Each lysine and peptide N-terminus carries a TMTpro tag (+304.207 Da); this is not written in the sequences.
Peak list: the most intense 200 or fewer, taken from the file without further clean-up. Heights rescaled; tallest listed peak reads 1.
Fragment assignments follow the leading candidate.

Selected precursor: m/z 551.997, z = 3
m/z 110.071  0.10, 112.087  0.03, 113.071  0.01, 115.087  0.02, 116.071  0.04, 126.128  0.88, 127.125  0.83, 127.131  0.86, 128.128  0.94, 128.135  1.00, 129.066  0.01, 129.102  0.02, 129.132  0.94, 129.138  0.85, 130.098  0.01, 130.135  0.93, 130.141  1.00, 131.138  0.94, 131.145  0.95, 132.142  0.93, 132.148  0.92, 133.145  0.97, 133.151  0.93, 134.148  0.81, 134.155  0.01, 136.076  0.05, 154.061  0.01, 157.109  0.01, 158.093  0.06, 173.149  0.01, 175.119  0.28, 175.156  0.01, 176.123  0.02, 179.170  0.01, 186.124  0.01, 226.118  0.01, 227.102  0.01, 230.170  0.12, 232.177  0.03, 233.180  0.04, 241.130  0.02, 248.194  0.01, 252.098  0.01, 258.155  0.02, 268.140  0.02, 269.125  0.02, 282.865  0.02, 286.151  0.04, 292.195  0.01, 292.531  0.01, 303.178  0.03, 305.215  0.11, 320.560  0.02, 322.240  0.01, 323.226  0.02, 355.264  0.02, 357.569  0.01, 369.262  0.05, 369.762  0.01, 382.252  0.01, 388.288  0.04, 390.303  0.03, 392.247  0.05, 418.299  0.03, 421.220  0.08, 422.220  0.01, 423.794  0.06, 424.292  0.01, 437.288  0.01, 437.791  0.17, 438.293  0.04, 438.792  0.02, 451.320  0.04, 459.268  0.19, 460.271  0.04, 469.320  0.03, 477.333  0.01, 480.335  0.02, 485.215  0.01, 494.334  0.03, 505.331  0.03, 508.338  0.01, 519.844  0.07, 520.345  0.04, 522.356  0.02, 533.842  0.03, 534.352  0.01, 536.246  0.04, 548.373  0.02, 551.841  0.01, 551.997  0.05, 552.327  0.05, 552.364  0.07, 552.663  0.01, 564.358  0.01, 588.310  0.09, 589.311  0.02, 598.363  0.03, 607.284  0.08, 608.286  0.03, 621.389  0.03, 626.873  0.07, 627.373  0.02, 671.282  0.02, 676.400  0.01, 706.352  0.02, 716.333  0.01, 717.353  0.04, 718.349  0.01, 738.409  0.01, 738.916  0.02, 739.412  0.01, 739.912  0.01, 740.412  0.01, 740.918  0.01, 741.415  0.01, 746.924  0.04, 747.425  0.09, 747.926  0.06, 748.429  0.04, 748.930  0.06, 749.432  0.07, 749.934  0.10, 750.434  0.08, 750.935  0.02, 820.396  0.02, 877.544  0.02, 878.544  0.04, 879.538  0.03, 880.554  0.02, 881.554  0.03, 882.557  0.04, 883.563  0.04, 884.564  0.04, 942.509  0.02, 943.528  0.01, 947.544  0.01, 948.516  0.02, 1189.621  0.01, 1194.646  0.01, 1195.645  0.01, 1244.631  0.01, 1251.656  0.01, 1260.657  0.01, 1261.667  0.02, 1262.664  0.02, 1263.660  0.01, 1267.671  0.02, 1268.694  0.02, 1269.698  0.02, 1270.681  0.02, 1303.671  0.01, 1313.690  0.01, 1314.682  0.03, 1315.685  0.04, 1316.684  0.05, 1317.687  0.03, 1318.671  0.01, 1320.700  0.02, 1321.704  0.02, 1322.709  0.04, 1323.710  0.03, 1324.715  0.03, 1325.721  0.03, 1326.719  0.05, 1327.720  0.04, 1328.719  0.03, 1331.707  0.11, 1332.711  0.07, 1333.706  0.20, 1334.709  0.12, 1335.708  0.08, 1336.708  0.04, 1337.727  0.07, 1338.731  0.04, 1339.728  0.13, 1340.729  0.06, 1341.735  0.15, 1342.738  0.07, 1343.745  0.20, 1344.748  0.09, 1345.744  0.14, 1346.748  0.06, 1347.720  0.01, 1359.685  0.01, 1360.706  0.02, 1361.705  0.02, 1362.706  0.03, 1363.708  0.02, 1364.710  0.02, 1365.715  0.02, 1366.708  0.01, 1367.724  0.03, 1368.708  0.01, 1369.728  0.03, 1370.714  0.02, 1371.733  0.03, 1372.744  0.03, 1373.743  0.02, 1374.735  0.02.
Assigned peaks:
112.087  imm(R-NH3)
126.128  reporter
127.125  reporter
127.131  reporter
128.128  reporter
128.135  reporter
129.132  reporter
129.138  reporter
130.135  reporter
130.141  reporter
131.138  reporter
131.145  reporter
132.142  reporter
132.148  reporter
133.145  reporter
133.151  reporter
134.148  reporter
134.155  reporter
157.109  y1-H2O
158.093  y1-NH3
175.119  y1
176.123  y1 isotope
286.151  y2-NH3
303.178  y2
305.215  intact tag
392.247  b1
459.268  y4
460.271  y4 isotope
469.320  b3++
477.333  a2
505.331  b2
533.842  b4++
551.997  prec+++
552.327  prec+++ isotope
552.663  prec+++ 2nd isotope
588.310  y5
589.311  y5 isotope
598.363  b5++
626.873  b6++
627.373  b6++ isotope
717.353  y6
Peptide candidates: {"SLKEEGVQR": 0.99}
Modifications: only the fixed ones
Elemental formula: C59[13C]14H126N16[15N]4O22
Share of listed intensity explained: 74%
Bonds covered: 8 of 8
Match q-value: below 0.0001
Protein: Alpha-taxilin (TXLNA, P40222)
Precursor neutral mass: 1652.969 Da

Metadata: The sample material stems from Homo sapiens. Protease used: trypsin. MS2 spectra: HCD, acquired on Orbitrap Exploris 480.